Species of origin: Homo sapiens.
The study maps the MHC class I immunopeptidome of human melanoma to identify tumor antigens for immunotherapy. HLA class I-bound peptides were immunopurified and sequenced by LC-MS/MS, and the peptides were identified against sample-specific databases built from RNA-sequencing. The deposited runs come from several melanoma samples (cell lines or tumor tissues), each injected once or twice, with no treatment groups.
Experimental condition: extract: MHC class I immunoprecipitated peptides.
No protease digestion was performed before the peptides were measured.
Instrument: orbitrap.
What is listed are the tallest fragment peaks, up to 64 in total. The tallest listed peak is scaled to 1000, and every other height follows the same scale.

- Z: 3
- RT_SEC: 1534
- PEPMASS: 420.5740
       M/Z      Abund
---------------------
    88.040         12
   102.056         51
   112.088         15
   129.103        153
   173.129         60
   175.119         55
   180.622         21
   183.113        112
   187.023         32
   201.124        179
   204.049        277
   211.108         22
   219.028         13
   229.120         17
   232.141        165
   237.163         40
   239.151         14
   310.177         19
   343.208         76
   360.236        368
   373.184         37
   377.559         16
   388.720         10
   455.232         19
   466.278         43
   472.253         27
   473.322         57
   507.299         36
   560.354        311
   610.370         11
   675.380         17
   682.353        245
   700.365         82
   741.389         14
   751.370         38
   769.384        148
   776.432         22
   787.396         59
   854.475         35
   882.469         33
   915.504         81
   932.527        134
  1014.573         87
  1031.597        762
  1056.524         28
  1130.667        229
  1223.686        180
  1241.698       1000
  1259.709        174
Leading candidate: EVVRTDSLKGR
Reliability: very high, 99%
Modifications: none; Elemental formula: C52H94N18O18; Precursor error: +0.7 ppm; Explained intensity: 65%; Order not shown by the fragments: none
Peak annotations: [(175.119, "y1"), (232.141, "y2"), (360.236, "y3"), (180.622, "y3(2+)"), (473.322, "y4"), (237.163, "y4(2+)"), (560.354, "y5"), (675.380, "y6"), (776.432, "y7"), (388.720, "y7(2+)"), (932.527, "y8"), (1031.597, "y9"), (1130.667, "y10"), (377.559, "y10(3+)"), (229.120, "b2"), (700.365, "b6"), (787.396, "b7"), (343.208, "y3-NH3"), (915.504, "y8-NH3"), (1014.573, "y9-NH3"), (507.299, "y9-H2O(2+)"), (211.108, "b2-H2O"), (310.177, "b3-H2O"), (466.278, "b4-H2O"), (682.353, "b6-H2O"), (769.384, "b7-H2O"), (882.469, "b8-H2O"), (102.056, "a1"), (201.124, "a2"), (1259.709, "p"), (373.184, "int. RTD"), (472.253, "int. VRTD"), (88.040, "imm D"), (112.088, "imm R-NH3")]